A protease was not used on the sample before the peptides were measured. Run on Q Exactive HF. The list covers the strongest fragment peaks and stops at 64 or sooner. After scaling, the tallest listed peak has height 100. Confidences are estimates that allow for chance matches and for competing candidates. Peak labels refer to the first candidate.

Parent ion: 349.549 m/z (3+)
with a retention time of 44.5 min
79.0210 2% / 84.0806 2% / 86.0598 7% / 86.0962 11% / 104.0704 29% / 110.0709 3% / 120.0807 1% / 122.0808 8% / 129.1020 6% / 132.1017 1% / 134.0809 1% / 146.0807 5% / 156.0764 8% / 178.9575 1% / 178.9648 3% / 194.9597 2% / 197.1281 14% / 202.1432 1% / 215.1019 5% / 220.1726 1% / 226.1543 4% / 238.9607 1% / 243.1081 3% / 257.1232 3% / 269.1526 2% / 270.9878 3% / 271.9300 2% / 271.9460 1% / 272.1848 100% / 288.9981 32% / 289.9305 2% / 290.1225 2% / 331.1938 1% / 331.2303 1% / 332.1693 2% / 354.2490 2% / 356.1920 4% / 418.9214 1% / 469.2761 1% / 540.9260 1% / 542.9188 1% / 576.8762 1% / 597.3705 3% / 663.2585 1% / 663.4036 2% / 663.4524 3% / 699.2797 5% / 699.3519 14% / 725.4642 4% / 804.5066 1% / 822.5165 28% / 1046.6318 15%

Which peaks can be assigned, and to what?
y1 +H 156.0764
y2 +S 243.1081
y3 +L 356.1920
y4 +I 469.2761
y5 +K 597.3705
y6 +K 725.4642
y7 +P 822.5165
y7-H2O 804.5066
a2 197.1281
prec 1046.6318
int PKK 354.2490
imm(K-NH3) 84.0806
imm(L/I) 86.0962
imm(H) 110.0709

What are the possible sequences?
(-17.03)-QIPKKILSH
ID confidence: 99%